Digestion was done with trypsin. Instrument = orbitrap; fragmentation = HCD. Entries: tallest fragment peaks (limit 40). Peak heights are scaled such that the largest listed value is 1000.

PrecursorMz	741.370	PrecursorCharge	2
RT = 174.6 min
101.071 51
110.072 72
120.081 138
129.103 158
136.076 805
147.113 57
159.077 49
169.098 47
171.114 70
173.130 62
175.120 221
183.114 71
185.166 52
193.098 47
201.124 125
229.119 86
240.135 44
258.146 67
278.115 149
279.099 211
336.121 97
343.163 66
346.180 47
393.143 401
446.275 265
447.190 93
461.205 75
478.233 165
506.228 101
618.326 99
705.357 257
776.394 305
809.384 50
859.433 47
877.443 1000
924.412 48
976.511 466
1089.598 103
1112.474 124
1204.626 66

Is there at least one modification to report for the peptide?
No, nothing to report.

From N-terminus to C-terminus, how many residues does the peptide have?
15 amino acid residues.

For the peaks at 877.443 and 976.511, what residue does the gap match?
gap=99.068; residue=valine (V); residue mass=99.068

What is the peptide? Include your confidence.
GGYDLVTASGDASLR
Assignment confidence: 99%

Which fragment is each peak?
136.076 -> imm(Y); 159.077 -> internal-AS; 173.130 -> internal-VT-CO; 175.120 -> y(1); 183.114 -> internal-VT-H2O; 201.124 -> internal-VT; 229.119 -> internal-DL; 278.115 -> b(3); 279.099 -> internal-YD; 336.121 -> internal-GYD; 393.143 -> b(4); 446.275 -> y(4); 478.233 -> a(5); 506.228 -> b(5); 618.326 -> y(6); 705.357 -> y(7); 776.394 -> y(8); 859.433 -> y(9)-H2O; 877.443 -> y(9); 976.511 -> y(10); 1089.598 -> y(11); 1204.626 -> y(12)